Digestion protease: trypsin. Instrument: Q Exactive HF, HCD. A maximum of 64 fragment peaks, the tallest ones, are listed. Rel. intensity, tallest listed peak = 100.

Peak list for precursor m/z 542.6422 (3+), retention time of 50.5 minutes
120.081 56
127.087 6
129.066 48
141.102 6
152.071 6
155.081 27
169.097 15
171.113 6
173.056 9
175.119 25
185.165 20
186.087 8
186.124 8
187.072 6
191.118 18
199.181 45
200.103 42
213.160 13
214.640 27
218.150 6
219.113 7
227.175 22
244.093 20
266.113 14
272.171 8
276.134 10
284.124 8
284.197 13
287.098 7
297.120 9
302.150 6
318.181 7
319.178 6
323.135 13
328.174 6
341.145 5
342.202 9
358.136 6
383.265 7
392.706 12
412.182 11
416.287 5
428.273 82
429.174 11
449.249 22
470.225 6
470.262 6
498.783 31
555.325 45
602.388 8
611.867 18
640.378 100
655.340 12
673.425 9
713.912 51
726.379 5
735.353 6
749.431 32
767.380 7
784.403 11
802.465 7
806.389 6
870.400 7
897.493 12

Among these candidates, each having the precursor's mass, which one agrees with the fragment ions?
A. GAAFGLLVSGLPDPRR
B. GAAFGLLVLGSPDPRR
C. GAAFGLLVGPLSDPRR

B, peptide GAAFGLLVLGSPDPRR.

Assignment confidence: 99%
Peak assignments: 120.081 immonium F; 129.066 b2; 171.113 int(GL); 175.119 y1; 185.165 int(LV-CO); 191.118 int(AF-CO); 199.181 int(LL-CO); 200.103 b3; 213.160 int(LV); 214.640 y3²⁺; 219.113 int(AF); 227.175 int(LL); 276.134 int(AFG); 284.197 int(GLL); 318.181 int(FGL); 383.265 int(GLLV); 392.706 y7²⁺; 428.273 y3; 449.249 y8²⁺; 498.783 y9²⁺; 555.325 y10²⁺; 611.867 y11²⁺; 640.378 y12²⁺; 713.912 y13²⁺; 749.431 y14²⁺; 767.380 y7-NH3; 784.403 y7; 897.493 y8